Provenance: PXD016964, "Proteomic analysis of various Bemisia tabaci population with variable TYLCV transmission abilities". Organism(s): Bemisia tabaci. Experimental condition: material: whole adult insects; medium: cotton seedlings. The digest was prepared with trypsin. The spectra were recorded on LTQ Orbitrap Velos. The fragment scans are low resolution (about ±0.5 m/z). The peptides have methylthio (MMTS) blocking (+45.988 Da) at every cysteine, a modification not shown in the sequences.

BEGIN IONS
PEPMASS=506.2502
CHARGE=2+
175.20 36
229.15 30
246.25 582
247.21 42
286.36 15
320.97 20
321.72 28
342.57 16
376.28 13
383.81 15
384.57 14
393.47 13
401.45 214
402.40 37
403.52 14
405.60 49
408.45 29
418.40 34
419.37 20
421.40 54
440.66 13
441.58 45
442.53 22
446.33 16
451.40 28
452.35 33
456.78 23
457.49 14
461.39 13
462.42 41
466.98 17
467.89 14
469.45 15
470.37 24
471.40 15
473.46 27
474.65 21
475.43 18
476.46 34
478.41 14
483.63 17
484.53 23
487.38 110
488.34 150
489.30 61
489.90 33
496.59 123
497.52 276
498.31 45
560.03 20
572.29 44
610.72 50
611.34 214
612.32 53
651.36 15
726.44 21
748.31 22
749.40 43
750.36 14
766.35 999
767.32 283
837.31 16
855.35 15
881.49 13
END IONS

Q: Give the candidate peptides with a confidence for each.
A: REDHLDAR
How sure: firm

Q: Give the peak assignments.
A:
* 766.35 = b6
* 246.25 = y2
* 767.32 = b6 iso1
* 497.52 = p-18^2+
* 401.45 = b3
* 611.34 = y5
* 612.32 = y5 iso1
* 749.40 = b6-17
* 402.40 = b3 iso1
* 175.20 = y1
* 748.31 = b6-18
* 726.44 = y6
* 750.36 = b6-17 iso1

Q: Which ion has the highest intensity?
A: m/z: 766.35 | Ion: b6 | Description: the first 6 residues (REDHLD), charge 1+

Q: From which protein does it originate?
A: Pumilio (BEMITA_LOCUS11809, A0A9P0G4R6), residues 247 to 254.

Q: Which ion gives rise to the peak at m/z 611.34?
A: The ion observed at m/z 611.34 is y5. It represents the last 5 residues (HLDAR), charge 1+.

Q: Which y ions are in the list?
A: y1, y2, y5 and y6.